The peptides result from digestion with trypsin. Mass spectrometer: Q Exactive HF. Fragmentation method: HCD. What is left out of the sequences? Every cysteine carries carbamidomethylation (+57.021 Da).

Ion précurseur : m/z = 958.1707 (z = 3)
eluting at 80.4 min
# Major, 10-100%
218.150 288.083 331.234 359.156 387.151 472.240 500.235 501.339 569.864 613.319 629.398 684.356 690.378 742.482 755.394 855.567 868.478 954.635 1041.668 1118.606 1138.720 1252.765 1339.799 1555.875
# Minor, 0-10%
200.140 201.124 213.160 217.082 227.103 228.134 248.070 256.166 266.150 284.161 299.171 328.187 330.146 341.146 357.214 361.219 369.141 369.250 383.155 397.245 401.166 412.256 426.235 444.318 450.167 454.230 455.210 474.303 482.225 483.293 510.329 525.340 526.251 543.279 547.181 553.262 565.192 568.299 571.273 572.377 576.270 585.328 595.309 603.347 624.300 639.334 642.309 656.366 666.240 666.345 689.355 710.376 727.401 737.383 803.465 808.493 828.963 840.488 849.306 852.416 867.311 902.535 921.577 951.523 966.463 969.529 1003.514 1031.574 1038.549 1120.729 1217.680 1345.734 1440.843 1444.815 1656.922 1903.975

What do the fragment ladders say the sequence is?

The precursor appears at m/z 958.1707 with charge 3+; its neutral mass is 2871.490 Da.

With water plus a proton (19.018) as the starting point, the y ladder from the C-terminus reads:
y2 218.150: +199.132 = a gap that fits A + K (order open)
y3 331.234: +113.084 = L/I
y4 444.318: +113.084 = L/I
y5 501.339: +57.021 = G
y6 572.377: +71.038 = A
y7 629.398: +57.021 = G
y8 742.482: +113.084 = L/I
y9 855.567: +113.085 = L/I
y10 954.635: +99.068 = V
y11 1041.668: +87.033 = S
y12 1138.720: +97.052 = P
y13 1252.765: +114.045 = N
y14 1339.799: +87.034 = S
y15 1440.843: +101.044 = T
y16 1555.875: +115.032 = maybe D
y17 1656.922: +101.047 = T
y19 1903.975: +247.053 = a gap that fits C(+57.02) + S (order open)
Final y -> MH+: 968.52 = a gap, not read here

b ladder (N-terminus first), start = proton (1.007):
b 288.083: +287.076 = a gap, not read here
b 387.151: +99.068 = V
b 500.235: +113.084 = L/I
b 613.319: +113.084 = L/I
b 684.356: +71.037 = A
b 755.394: +71.038 = A
b 868.478: +113.084 = L/I
b 969.529: +101.051 = T

Partial sequence: (287.076 Da)VLLAALT(247.053 Da)T(115.032 Da)TSNPSVLLGAGLL(199.132 Da). Any L could be I.

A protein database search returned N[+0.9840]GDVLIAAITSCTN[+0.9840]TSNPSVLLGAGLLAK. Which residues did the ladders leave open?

N[+0.9840]GD accounts for the 287.076 gap (calc. 287.075).
SC[+57.0215] accounts for the 247.053 gap (calc. 247.063).
N[+0.9840] accounts for the 115.032 gap (calc. 115.027).
AK accounts for the 199.132 gap (calc. 199.132).
The peptide's calculated mass is 2871.490 Da.

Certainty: very strong
Fragment assignments:
  218.150 y2+
  331.234 y3+
  444.318 y4+
  501.339 y5+
  572.377 y6+
  629.398 y7+
  742.482 y8+
  855.567 y9+
  954.635 y10+
  1041.668 y11+
  1138.720 y12+
  569.864 y12++
  1252.765 y13+
  1339.799 y14+
  1440.843 y15+
  1555.875 y16+
  1656.922 y17+
  828.963 y17++
  1903.975 y19+
  288.083 b3+
  387.151 b4+
  500.235 b5+
  613.319 b6+
  684.356 b7+
  755.394 b8+
  868.478 b9+
  969.529 b10+
  200.140 y2-H2O+
  201.124 y2-NH3+
  369.141 b4-H2O+
  482.225 b5-H2O+
  595.309 b6-H2O+
  666.345 b7-H2O+
  737.383 b8-H2O+
  951.523 b10-H2O+
  1038.549 b11-H2O+
  359.156 a4+
  472.240 a5+
  585.328 a6+
  656.366 a7+
  727.401 a8+
  840.488 a9+
  213.160 internal VL
  217.082 internal TN[+0.9840]
  248.070 internal SC
  256.166 internal IAA
  266.150 internal PSV-H2O
  284.161 internal PSV
  299.171 internal LGAG
  328.187 internal DVL
  357.214 internal AAIT
  369.250 internal LIAA
  397.245 internal PSVL
  450.167 internal TSCT
  510.329 internal PSVLL